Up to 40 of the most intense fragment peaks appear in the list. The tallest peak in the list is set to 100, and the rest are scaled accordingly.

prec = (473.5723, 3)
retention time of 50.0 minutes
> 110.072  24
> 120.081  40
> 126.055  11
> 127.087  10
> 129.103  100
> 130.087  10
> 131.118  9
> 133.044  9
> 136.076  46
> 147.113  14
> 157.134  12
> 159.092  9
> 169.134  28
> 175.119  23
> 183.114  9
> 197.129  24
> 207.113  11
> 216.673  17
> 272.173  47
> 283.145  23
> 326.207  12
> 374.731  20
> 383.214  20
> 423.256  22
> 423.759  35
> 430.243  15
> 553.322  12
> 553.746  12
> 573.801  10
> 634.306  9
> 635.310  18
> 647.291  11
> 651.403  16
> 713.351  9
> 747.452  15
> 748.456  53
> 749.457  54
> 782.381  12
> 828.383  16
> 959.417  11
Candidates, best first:
1) KAIFMDC(+57.02)GIHAR | confident, 99%
Monoisotopic mass: 1417.6959 Da
Error: -0.6 ppm
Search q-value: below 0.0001
Protein: Mast cell carboxypeptidase A (Cpa3, P15089)
Location: 167-178
Neutral mass: 1417.695 Da
Peak assignments:
mz,ion
120.081,imm F
110.072,imm H
175.119,y1
383.214,y3
828.383,y7
553.322,y5
553.746,y9(2+)
959.417,y8
713.351,y6
183.114,b2-NH3
133.044,imm C(cam)

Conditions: The sample analysed here came from Mus musculus. Proteolysis was carried out with trypsin. Tandem mass spectra were obtained on Q Exactive HF-X by means of HCD fragmentation.